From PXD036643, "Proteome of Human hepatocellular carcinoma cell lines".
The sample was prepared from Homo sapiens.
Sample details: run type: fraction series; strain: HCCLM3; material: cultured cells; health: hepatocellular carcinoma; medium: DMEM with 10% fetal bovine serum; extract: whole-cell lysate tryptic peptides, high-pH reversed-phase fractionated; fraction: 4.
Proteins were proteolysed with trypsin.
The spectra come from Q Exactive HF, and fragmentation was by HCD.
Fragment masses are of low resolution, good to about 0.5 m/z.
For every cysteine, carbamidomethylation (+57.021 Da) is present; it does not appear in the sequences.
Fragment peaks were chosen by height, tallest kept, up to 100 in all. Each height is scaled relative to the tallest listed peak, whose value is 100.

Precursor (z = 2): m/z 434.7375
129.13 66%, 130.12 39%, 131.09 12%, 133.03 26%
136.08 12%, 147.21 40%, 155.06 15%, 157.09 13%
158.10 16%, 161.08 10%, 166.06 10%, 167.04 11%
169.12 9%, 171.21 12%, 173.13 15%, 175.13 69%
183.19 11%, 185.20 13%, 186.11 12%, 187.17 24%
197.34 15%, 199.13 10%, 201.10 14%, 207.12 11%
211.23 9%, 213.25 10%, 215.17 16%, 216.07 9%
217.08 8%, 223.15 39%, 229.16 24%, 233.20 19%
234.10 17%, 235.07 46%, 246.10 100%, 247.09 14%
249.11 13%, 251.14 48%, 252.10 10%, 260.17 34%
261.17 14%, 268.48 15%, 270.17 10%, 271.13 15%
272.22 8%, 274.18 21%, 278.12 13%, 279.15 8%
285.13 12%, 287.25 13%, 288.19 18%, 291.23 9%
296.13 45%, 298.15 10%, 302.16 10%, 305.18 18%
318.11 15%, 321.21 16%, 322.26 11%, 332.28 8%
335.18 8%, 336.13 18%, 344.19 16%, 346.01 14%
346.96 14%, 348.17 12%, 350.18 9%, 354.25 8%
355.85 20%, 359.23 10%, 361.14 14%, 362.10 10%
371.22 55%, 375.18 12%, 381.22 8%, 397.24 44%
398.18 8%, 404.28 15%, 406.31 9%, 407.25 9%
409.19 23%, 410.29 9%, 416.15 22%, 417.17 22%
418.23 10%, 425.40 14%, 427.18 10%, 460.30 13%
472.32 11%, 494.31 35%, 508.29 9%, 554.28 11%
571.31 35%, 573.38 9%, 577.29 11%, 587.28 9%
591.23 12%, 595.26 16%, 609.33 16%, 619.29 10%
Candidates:
- CLTPHLK, very likely
Molecular formula: C38H65N11O10S | Precursor mass error: -3.7 ppm | Species: Homo sapiens | Measured neutral mass: 867.460 Da | Residues whose order the peaks leave open: C1-L2
Peak labels: y1 at 147.21; y2 at 260.17; y3 at 397.24; y4 at 494.31; y5 at 595.26; b2 at 274.18; b3 at 375.18; b4 at 472.32; b5 at 609.33; y1-H2O at 129.13; b5-H2O at 591.23; a1 at 133.03; a2 at 246.10; y3 iso1 at 398.18